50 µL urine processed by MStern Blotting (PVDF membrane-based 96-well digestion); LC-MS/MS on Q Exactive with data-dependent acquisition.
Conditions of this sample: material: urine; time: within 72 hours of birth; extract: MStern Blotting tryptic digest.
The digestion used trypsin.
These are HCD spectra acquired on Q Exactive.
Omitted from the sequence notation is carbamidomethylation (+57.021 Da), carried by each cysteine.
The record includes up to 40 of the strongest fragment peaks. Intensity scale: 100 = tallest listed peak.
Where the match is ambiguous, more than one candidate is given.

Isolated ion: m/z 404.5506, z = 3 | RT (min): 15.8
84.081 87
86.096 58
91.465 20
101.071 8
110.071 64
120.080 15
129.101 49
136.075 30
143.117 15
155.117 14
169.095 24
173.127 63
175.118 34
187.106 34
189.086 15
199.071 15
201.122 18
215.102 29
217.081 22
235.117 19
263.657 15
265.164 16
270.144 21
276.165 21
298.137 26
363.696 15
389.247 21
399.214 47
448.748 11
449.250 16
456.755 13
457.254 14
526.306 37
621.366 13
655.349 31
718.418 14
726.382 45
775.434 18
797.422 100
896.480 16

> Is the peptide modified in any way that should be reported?
No modifications to list.

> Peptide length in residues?
Its length is 11 residues.

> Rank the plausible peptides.
#1 VDTVAAEHLTR [secure]

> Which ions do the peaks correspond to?
| m/z | ion |
|---|---|
| 797.422 | y7 |
| 110.071 | immonium H |
| 173.127 | TV-28 internal |
| 86.096 | immonium L/I |
| 399.214 | y7^2+ |
| 726.382 | y6 |
| 526.306 | y4 |
| 187.106 | a2 |
| 175.118 | y1 |
| 655.349 | y5 |
| 215.102 | b2 |
| 298.137 | b3-18 |
| 217.081 | DT internal |
| 389.247 | y3 |
| 276.165 | y2 |
| 201.122 | TV internal |
| 896.480 | y8 |
| 263.657 | y4^2+ |
| 189.086 | DT-28 internal |
| 199.071 | DT-18 internal |
| 363.696 | y6^2+ |
| 448.748 | y8^2+ |

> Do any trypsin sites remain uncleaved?
Missed sites: 0.